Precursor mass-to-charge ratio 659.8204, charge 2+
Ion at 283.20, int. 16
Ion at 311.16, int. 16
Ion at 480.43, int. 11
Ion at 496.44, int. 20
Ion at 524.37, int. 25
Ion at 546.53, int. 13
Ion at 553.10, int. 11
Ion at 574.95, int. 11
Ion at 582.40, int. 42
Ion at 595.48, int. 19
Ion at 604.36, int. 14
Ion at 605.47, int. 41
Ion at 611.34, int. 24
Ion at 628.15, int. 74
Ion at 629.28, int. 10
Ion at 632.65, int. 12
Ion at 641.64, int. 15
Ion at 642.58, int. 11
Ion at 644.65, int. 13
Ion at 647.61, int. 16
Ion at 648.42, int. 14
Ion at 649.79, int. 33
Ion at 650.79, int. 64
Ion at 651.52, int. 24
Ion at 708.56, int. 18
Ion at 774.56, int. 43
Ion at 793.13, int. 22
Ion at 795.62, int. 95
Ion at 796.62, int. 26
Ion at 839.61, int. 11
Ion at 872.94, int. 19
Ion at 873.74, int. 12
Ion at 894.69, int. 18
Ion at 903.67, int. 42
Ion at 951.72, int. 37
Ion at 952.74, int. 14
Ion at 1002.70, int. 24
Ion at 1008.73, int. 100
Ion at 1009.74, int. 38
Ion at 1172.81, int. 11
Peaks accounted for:
- 480.43: y4
- 595.48: y5
- 708.56: y6
- 795.62: y7
- 894.69: y8
- 951.72: y9
- 1008.73: y10
- 311.16: b2
- 524.37: b5
- 611.34: b6
- 839.61: b8
- 1172.81: b11
- 283.20: a2
- 650.79: prec-18^2
- 796.62: y7 M+1
- 952.74: y9 M+1
- 1009.74: y10 M+1
Best match: M(ox)YGGVSLDSFVK (very strong, 99%)
Modifications: oxidation on M1
Molecular formula: C59H91N13O19S
Theoretical neutral mass: 1317.6275 Da
Precursor mass error: -0.9 ppm
Matched intensity: 50%
Bonds covered: 8 of 11
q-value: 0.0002

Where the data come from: The sample under study is from Selaginella moellendorffii. Sample conditions: run type: fraction series; material: green tissue; extract: native protein extract, size exclusion chromatography; fraction: SEC fraction 23. Digestion of the proteins employed trypsin. The data come from Orbitrap Fusion Lumos. MS2 resolution: low (0.5 m/z tolerance).